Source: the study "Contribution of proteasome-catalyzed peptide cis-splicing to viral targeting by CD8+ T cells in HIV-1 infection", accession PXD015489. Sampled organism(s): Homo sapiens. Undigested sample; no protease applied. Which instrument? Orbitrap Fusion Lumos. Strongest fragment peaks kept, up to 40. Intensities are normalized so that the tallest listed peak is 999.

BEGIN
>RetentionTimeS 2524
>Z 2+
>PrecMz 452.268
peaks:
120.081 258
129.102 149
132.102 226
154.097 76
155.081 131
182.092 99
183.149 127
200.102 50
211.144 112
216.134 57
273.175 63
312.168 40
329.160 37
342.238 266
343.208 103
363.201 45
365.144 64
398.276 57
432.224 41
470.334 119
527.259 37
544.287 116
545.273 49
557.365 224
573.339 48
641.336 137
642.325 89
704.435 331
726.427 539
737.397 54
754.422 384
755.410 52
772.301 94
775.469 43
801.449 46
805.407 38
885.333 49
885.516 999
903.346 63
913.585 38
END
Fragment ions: 754.422 (b7-H2O) | 704.435 (y6) | 342.238 (y3) | 120.081 (imm(F)) | 132.102 (y1) | 557.365 (y5) | 641.336 (b6-H2O) | 183.149 (PI-CO internal) | 470.334 (y4) | 544.287 (b5-H2O) | 211.144 (PI internal) | 182.092 (b2-H2O) | 642.325 (b6-NH3) | 216.134 (SK internal) | 755.410 (b7-NH3) | 200.102 (b2) | 545.273 (b5-NH3) | 363.201 (FSK internal) | 775.469 (y7) | 329.160 (b3-H2O)
Peptide candidates:
- QAFSKPIL - 0.99
Modified residues: none
Elemental formula: C43H70N10O11
Backbone bonds with an ion: 6 of 7
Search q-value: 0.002
Protein: Armadillo repeat-containing protein 6 (ARMC6, Q6NXE6)
Protein positions: 446-453
Precursor neutral mass: 902.521 Da
Residues the ladder does not order: P6-I7